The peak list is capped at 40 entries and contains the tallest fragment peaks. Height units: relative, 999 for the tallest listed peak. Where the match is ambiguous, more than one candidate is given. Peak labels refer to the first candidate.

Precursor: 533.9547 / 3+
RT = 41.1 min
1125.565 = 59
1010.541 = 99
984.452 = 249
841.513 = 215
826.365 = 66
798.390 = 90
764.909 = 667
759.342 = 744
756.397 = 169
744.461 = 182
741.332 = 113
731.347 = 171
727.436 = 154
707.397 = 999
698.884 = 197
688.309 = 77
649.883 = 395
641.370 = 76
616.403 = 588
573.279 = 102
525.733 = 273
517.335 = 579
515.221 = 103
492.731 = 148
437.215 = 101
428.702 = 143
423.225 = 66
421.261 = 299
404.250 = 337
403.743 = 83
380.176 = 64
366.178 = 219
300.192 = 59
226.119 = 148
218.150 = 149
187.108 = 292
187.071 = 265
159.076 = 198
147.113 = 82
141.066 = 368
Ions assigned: 147.113 (y1); 218.150 (y2); 404.250 (y3); 517.335 (y4); 616.403 (y5); 744.461 (y6); 841.513 (y7); 421.261 (y7^2); 649.883 (y11^2); 707.397 (y12^2); 764.909 (y13^2); 187.071 (b2); 515.221 (b5); 759.342 (b7); 380.176 (b7^2); 428.702 (b8^2); 984.452 (b9); 492.731 (b9^2); 300.192 (y5-NH3^2); 727.436 (y6-NH3); 641.370 (y11-NH3^2); 698.884 (y12-NH3^2); 756.397 (y13-NH3^2); 741.332 (b7-H2O); 159.076 (a2); 731.347 (a7); 226.119 (internal PQ)
Call: ADDGRPFPQVIK[Carboxymethyl]AK [75%]; or another sequence or form [25%]

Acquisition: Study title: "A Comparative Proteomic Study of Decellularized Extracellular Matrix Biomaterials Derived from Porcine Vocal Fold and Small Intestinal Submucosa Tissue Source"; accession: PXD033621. Source species: Sus scrofa. Experimental condition: material: vocal fold; treatment: native (not decellularized). The protease here was trypsin. Instrument | Orbitrap Fusion.